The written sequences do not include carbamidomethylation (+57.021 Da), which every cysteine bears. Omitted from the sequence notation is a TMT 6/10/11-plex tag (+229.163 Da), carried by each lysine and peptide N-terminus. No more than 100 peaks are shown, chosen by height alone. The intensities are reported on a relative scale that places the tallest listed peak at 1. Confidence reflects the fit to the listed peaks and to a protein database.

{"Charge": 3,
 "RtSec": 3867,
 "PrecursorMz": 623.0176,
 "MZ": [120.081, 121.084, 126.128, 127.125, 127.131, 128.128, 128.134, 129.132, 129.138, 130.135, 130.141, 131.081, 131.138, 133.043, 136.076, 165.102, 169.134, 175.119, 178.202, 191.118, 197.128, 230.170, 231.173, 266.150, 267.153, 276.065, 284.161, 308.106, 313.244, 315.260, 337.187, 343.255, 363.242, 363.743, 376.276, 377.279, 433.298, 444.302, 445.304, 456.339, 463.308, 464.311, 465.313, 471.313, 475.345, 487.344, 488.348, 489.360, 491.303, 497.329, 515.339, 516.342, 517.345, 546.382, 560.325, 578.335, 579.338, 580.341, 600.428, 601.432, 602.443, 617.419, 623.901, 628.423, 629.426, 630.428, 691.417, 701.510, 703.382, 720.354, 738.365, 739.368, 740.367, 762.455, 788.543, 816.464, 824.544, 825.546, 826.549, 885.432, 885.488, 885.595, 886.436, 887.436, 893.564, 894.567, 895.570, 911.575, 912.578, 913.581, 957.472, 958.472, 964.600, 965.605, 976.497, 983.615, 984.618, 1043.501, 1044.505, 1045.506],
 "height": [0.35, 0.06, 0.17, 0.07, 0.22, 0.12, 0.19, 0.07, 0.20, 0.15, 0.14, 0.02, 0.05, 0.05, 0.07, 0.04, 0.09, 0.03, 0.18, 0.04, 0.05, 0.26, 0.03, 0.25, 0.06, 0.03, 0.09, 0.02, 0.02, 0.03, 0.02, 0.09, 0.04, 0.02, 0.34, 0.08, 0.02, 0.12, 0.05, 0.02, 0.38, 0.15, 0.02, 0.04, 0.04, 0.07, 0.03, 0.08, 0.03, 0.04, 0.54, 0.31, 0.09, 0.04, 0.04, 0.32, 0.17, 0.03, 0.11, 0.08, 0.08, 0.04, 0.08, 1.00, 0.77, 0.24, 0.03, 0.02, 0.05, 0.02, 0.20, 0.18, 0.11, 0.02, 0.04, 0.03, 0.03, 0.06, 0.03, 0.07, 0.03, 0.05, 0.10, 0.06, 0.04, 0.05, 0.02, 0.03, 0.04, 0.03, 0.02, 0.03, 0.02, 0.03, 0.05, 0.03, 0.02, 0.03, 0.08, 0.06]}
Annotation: 376.276 (y1 +K) | 463.308 (y2 +S) | 578.335 (y3 +D) | 738.365 (y4 +C) | 885.432 (y5 +F) | 1043.501 (y7 +SA) | 343.255 (b1 +L) | 444.302 (b2 +T) | 515.339 (b3 +A) | 628.423 (b4 +I) | 824.544 (b6 +PV) | 911.575 (b7 +S) | 560.325 (y3-H2O) | 720.354 (y4-H2O) | 497.329 (b3-H2O) | 893.564 (b7-H2O) | 964.600 (b8-H2O) | 315.260 (a1) | 487.344 (a3) | 600.428 (a4) | 169.134 (internal PV-CO) | 197.128 (internal PV) | 266.150 (internal PVS-H2O) | 276.065 (internal CD) | 284.161 (internal PVS) | 308.106 (internal FC) | 120.081 (F immonium) | 133.043 (C(cam) immonium) | 230.170 (cleaved tag) | 126.128 (reporter) | 127.125 (reporter) | 127.131 (reporter) | 128.128 (reporter) | 128.134 (reporter) | 129.132 (reporter) | 129.138 (reporter) | 130.135 (reporter) | 130.141 (reporter) | 131.138 (reporter) | 121.084 (F immonium iso1) | 231.173 (cleaved tag iso1) | 267.153 (internal PVS-H2O iso1) | 377.279 (y1 iso1) | 445.304 (b2 iso1) | 464.311 (y2 iso1) | 465.313 (y2 iso2) | 488.348 (a3 iso1) | 516.342 (b3 iso1) | 517.345 (b3 iso2) | 579.338 (y3 iso1) | 580.341 (y3 iso2) | 601.432 (a4 iso1) | 629.426 (b4 iso1) | 630.428 (b4 iso2) | 739.368 (y4 iso1) | 740.367 (y4 iso2) | 894.567 (b7-H2O iso1) | 895.570 (b7-H2O iso2) | 965.605 (b8-H2O iso1)
Plausible peptides:
1. LTAIPVSAFCDSK (prob. 99%)
Mods: only the fixed ones; Monoisotopic mass: 1866.0327 Da; Precursor mass error: -0.9 ppm; Explained intensity: 82%; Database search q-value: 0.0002; Source protein: Kynurenine--oxoglutarate transaminase 3 (Kyat3, Q71RI9); Stretches of unproven order: P5-V6

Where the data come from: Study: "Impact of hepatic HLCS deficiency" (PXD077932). The biological source of the sample is Mus musculus. Sample details: run type: fraction series; material: liver; genotype: Hlcs floxed; time: 24 h fasted; tmt mix: eGFP-injected control and iCre-injected Hlcs liver knockout; fraction: 11. Enzyme used for proteolysis: trypsin. Data were collected with HCD fragmentation on Orbitrap Fusion Lumos.